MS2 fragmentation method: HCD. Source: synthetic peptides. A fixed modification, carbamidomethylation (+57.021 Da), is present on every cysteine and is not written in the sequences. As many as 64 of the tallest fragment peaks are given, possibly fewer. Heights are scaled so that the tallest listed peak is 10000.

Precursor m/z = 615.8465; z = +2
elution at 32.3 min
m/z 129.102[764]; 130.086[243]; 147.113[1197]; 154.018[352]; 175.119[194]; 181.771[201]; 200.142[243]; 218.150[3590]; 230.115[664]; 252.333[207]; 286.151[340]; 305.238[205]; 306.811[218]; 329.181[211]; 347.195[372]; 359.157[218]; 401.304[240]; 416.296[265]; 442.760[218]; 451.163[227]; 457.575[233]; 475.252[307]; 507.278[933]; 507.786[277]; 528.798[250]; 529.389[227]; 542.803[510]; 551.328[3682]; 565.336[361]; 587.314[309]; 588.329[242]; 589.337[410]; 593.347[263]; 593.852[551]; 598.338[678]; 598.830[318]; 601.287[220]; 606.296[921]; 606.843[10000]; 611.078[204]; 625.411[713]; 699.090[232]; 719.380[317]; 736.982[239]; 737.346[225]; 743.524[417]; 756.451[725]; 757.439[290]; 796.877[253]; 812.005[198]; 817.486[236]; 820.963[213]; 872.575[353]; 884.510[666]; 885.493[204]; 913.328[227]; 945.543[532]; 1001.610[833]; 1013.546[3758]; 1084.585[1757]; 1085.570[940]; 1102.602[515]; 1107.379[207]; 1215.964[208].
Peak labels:
129.102 → y1-H2O
130.086 → y1-NH3
147.113 → y1
200.142 → y2-H2O
218.150 → y2
286.151 → b2
329.181 → y3-H2O
347.195 → y3
442.760 → b7++
475.252 → y4
507.278 → b8++
542.803 → b9++
551.328 → y9++
606.296 → y5
606.843 → parent-H2O++
625.411 → b5
719.380 → y6
756.451 → b6
884.510 → b7
945.543 → y8
1013.546 → b8
1084.585 → b9
Likeliest peptide: ERLLLMQEAK
Est. probability: 99%
Could also be: none in contention
Modifications: none
Formula: C53H95N15O16S
Mass error: -1.4 ppm
Precursor neutral mass: 1229.678 Da